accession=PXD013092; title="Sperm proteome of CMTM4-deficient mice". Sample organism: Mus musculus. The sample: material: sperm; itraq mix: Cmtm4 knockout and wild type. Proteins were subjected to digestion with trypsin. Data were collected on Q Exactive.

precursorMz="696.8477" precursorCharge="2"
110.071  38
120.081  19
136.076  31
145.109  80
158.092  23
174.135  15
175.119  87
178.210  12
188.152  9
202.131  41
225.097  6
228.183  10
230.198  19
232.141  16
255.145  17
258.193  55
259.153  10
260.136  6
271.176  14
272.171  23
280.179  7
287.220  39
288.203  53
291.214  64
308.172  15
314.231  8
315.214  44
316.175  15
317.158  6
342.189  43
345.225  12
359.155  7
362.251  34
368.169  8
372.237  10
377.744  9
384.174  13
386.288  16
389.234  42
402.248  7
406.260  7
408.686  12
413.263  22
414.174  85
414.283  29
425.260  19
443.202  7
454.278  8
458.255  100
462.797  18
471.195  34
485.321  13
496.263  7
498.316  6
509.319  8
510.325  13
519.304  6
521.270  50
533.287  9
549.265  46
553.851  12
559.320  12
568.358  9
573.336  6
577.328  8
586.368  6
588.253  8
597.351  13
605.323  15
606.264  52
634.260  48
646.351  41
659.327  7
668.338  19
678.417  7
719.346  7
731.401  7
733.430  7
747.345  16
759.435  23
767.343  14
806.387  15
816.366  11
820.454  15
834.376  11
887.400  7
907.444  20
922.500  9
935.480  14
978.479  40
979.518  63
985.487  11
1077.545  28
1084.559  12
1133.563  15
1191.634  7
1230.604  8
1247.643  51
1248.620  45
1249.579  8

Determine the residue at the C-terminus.
R, arginine.

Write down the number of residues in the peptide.
12 residues long.

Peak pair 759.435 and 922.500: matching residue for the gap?
The spacing of 163.065 matches tyrosine (Y), whose residue mass is 163.063.

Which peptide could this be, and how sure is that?
(+144.10)-DGN(-17.03)GYISAAELR, probability 90%

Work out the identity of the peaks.
- y1, 175.119
- b3, 414.174
- intact tag, 145.109
- y9, 979.518
- y2, 288.203
- a5, 606.264
- b5, 634.260
- y6, 646.351
- b4, 471.195
- imm(Y), 136.076
- y1-NH3, 158.092
- y7, 759.435
- b6, 747.345
- a1, 232.141
- y11, 1133.563
- y2-NH3, 271.176
- y5, 559.320
- b7-H2O, 816.366
- b7, 834.376
- y8, 922.500
- int. SAAE, 359.155
- b8-H2O, 887.400
- a6, 719.346
- a4, 443.202
- b1, 260.136
- b2, 317.158